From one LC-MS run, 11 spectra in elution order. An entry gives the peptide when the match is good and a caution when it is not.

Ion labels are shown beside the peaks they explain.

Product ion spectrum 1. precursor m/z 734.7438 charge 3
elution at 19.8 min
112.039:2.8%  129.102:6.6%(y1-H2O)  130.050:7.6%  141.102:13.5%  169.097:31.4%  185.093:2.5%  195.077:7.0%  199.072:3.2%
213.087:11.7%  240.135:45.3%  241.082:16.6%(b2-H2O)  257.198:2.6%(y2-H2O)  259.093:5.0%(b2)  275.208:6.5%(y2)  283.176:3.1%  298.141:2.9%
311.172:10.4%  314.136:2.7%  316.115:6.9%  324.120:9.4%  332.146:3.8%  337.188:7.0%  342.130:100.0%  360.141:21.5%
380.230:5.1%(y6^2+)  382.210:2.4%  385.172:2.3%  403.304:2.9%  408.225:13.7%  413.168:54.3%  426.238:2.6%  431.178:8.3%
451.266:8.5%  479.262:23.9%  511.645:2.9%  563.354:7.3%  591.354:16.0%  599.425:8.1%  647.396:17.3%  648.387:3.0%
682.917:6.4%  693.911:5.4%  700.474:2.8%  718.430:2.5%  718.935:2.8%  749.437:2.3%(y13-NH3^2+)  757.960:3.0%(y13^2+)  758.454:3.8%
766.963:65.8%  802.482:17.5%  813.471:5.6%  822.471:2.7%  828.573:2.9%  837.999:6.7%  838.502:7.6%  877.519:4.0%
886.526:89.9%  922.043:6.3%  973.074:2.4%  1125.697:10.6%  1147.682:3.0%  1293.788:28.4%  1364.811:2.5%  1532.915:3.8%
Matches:
#1 EELNNSLKATTQILEELKK via the M+1 peak	0.60
Precursor neutral mass: 2201.210 Da (M+1 peak)

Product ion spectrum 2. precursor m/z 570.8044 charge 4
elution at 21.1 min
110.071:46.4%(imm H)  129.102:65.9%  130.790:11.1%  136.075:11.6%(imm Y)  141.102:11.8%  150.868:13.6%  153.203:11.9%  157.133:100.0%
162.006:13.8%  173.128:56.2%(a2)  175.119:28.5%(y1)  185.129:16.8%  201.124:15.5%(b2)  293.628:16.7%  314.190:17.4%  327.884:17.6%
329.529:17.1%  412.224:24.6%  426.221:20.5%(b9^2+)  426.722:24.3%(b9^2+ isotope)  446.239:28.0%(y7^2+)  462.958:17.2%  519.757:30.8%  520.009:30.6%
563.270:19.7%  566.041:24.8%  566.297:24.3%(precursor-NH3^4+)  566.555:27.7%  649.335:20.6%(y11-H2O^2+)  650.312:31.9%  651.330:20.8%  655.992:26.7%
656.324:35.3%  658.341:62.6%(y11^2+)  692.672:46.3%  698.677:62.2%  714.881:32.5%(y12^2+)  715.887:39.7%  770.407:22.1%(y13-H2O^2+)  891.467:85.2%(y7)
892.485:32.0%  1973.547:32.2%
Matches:
#1 TVKHGAGAEISTVHPEQYAKR via the M+1 peak	0.90
Share of listed intensity explained: 37%
Source protein: Phosphatidylinositol 5-phosphate 4-kinase type-2 gamma (PIP4K2C, Q8TBX8)
Precursor neutral mass: 2279.188 Da (M+1 peak)

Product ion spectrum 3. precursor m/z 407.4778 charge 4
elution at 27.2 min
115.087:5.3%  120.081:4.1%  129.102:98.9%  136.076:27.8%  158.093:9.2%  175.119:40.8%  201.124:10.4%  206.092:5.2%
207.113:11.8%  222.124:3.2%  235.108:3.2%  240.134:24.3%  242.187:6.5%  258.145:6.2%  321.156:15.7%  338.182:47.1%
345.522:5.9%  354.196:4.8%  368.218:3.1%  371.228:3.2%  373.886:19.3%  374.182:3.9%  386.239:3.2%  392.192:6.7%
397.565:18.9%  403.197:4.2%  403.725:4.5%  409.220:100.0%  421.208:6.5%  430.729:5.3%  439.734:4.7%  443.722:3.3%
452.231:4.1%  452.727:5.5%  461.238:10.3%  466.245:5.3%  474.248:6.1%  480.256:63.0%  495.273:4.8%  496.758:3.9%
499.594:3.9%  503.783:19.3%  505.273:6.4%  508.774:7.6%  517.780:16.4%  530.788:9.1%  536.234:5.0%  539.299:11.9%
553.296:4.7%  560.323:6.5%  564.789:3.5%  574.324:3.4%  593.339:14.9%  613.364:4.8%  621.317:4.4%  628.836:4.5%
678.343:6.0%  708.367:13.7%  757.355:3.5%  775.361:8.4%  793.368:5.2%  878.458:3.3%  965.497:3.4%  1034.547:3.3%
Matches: unassigned
Precursor neutral mass: 1625.882 Da

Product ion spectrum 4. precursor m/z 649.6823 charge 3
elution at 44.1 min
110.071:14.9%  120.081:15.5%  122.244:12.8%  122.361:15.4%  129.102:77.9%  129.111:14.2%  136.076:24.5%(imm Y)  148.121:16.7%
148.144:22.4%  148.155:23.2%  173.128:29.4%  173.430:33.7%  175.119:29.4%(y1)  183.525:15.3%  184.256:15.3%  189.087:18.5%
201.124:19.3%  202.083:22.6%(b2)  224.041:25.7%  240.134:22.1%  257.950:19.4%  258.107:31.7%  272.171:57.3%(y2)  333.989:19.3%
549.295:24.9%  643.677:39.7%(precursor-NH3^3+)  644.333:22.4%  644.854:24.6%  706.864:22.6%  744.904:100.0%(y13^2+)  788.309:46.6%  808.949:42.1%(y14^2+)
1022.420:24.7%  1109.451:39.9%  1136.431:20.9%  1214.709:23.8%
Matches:
#1 SNQKSLYTSMARPPLPR via the M+1 peak	0.90
Share of listed intensity explained: 31%
Source protein: Unconventional myosin-Ie (MYO1E, Q12965)
Precursor neutral mass: 1946.025 Da (M+1 peak)

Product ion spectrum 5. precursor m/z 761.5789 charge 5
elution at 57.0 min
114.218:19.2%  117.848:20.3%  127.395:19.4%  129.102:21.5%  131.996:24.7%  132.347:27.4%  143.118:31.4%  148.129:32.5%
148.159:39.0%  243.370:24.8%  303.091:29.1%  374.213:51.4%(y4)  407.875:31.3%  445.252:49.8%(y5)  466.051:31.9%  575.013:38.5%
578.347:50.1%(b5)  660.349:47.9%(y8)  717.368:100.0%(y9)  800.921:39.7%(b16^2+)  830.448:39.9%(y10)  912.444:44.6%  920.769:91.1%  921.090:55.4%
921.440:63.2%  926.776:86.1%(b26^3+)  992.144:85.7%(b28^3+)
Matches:
#1 NRPPLPAGTN[Deamidated]SKGPPDFSSDEEREPTPVLGSGAAAAGR	0.45
Precursor neutral mass: 3802.858 Da

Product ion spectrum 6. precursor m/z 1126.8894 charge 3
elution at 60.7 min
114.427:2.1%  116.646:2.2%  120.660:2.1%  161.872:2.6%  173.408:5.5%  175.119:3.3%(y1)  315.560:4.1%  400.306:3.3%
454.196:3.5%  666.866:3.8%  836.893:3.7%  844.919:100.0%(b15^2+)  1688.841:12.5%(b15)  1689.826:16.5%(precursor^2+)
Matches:
#1 THYGFLTDATKNPEIIGETYPYQ[Deamidated]YSLSIR	0.20
#2 THYGFLTDATKNPEIIGETYPYQYSLSIR via the M+1 peak	0.10
The 1 Da shift has two readings: isotope or deamidation.
Precursor neutral mass: 3377.646 Da

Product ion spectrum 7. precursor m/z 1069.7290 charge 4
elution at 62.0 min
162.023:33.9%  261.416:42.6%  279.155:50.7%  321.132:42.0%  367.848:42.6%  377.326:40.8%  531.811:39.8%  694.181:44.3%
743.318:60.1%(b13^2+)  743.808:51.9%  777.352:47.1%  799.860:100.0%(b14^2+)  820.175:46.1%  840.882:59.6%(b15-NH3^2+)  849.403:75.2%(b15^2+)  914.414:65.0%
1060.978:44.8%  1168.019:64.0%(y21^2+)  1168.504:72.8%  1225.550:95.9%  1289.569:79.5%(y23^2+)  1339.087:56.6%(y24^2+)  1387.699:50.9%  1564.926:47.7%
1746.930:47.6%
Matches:
#1 SKEGHSLEMENENLVENGADSDEDDNSFLKQQSPQEPK via the M+1 peak	0.55
Precursor neutral mass: 4274.887 Da (M+1 peak)

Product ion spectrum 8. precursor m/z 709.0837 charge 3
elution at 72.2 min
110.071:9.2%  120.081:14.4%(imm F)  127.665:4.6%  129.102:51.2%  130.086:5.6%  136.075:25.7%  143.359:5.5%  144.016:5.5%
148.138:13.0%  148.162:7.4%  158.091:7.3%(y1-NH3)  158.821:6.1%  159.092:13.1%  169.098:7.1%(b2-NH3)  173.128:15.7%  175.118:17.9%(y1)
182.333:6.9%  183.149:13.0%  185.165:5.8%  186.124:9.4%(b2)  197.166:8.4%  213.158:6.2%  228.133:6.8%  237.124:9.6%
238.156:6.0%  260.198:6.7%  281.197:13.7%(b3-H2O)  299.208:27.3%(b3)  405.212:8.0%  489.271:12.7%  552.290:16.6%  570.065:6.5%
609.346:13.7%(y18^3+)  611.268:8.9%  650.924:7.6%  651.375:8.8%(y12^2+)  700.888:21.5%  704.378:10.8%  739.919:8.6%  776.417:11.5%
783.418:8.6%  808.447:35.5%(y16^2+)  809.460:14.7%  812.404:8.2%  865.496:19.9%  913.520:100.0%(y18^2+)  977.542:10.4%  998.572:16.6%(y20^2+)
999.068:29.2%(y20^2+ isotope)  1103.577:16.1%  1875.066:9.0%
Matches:
#1 KGLPLGSAVSSPVLFSPVGRR via the M+1 peak	0.90
Share of listed intensity explained: 41%
Source protein: Nuclear pore complex protein Nup133 (NUP133, Q8WUM0)
Precursor neutral mass: 2124.229 Da (M+1 peak)

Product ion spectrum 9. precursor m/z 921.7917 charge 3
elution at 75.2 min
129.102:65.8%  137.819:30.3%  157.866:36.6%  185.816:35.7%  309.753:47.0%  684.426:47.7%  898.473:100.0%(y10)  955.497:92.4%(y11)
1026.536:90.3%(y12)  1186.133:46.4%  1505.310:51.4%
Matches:
#1 IKSMFLQMGTTAGPSGEAGGGAGLAEAPR via the M+1 peak	0.55
Precursor neutral mass: 2762.353 Da (M+1 peak)

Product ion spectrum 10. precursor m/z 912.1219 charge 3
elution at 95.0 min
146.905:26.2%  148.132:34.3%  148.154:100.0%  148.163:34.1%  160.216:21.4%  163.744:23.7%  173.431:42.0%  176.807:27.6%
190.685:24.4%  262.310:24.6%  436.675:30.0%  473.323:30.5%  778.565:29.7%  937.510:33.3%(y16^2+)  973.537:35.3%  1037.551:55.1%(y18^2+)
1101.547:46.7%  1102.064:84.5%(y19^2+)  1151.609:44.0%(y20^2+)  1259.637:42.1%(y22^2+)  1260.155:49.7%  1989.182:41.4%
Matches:
#1 SESEVEEAAAIIAQRPDN[Deamidated]PREFFK	0.50
#2 SESEVEEAAAIIAQ[Deamidated]RPDNPREFFK	0.05
The doubt is over which residue is modified.
Precursor neutral mass: 2733.344 Da

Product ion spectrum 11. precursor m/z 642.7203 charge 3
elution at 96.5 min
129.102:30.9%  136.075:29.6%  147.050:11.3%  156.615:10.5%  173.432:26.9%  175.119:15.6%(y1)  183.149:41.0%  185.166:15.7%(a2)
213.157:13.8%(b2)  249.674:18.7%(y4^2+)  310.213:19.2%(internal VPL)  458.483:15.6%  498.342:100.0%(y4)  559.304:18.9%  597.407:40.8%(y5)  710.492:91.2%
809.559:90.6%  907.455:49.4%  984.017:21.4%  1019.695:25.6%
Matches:
#1 VLVM[Oxidation]LAAQSRRSVPLLR via the M+1 peak	0.65
Precursor neutral mass: 1925.139 Da (M+1 peak)

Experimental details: Organism of origin: Homo sapiens. Sample details: strain: HepG2; material: cell lysate; extract: RNA pulldown, in-gel tryptic digest. Digestion enzyme: trypsin. Fragmentation by HCD; spectra measured on Orbitrap Fusion.